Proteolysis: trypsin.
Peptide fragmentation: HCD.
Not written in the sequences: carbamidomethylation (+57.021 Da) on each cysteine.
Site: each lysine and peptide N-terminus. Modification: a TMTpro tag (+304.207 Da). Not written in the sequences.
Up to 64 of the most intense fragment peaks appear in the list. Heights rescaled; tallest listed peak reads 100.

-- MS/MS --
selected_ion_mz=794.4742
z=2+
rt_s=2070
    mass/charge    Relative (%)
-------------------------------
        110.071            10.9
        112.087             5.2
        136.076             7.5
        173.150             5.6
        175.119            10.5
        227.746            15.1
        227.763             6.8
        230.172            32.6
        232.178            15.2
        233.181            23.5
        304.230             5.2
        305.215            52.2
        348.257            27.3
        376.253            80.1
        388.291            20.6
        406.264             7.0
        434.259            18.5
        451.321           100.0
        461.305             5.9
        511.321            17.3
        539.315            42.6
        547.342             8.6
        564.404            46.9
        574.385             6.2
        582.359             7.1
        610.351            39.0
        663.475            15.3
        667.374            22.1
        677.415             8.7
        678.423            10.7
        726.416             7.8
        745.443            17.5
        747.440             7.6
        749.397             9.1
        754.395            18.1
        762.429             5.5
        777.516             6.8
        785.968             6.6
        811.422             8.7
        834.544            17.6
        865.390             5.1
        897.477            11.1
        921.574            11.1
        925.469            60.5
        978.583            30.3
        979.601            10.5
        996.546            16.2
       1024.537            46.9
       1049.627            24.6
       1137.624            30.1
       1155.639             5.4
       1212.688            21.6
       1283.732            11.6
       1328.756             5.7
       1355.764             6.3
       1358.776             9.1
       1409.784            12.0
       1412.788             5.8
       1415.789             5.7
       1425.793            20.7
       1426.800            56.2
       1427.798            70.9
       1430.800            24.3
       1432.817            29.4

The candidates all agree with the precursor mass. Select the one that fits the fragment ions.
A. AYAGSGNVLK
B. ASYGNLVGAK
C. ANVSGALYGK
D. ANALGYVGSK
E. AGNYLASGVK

The peptide is AYAGSGNVLK (A).

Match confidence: 0.99
Peak labels: y1 (451.321) | y2 (564.404) | y3 (663.475) | y4 (777.516) | y5 (834.544) | y6 (921.574) | y7 (978.583) | y8 (1049.627) | y9 (1212.688) | b1 (376.253) | b2 (539.315) | b3 (610.351) | b4 (667.374) | b6 (811.422) | b7 (925.469) | b8 (1024.537) | b9 (1137.624) | a1 (348.257) | a2 (511.321) | a3 (582.359) | a7 (897.477) | a8 (996.546) | precursor-NH3++ (785.968) | imm Y (136.076) | cleaved tag (305.215)